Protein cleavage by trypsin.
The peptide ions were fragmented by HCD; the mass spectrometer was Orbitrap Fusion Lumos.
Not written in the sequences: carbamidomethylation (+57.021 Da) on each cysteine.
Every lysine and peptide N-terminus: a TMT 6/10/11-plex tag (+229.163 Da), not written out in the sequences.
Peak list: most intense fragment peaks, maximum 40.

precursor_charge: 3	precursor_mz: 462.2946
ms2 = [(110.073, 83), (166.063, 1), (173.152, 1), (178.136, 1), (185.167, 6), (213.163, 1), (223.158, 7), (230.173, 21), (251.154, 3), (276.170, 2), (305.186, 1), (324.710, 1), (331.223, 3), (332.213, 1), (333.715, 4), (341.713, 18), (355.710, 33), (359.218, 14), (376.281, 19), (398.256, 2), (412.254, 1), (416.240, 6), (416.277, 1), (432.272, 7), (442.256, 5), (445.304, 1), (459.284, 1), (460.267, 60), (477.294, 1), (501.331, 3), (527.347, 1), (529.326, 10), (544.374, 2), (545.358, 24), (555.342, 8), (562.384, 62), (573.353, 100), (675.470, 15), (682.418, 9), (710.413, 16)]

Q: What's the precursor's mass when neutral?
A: 1383.862 Da. Working: subtract the proton mass 1.00728 from the m/z, then multiply by 3.

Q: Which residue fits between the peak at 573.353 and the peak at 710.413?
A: The gap is 137.060, which matches histidine (H), residue mass 137.059.

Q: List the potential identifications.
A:
1) ETLHIVSK: secure, 99%

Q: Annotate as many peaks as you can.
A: 573.353 -> b3, 110.073 -> immonium H, 562.384 -> y3, 460.267 -> b2, 355.710 -> b4^2, 545.358 -> a3, 230.173 -> tag ion, 376.281 -> y1, 710.413 -> b4, 675.470 -> y4, 359.218 -> b1, 682.418 -> a4, 555.342 -> b3-18, 432.272 -> a2, 223.158 -> y2-18^2, 185.167 -> internal IV-28, 442.256 -> b2-18, 251.154 -> internal LH, 331.223 -> a1, 544.374 -> y3-18, 398.256 -> y5-17^2, 445.304 -> y2-18, 412.254 -> b5^2, 213.163 -> internal IV

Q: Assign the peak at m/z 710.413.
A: At m/z 710.413: b4, corresponding to the first 4 residues (ETLH), charge 1+.

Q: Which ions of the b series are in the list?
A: b1, b2, b3, b4 and b5.

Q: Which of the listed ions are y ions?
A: y1, y3 and y4.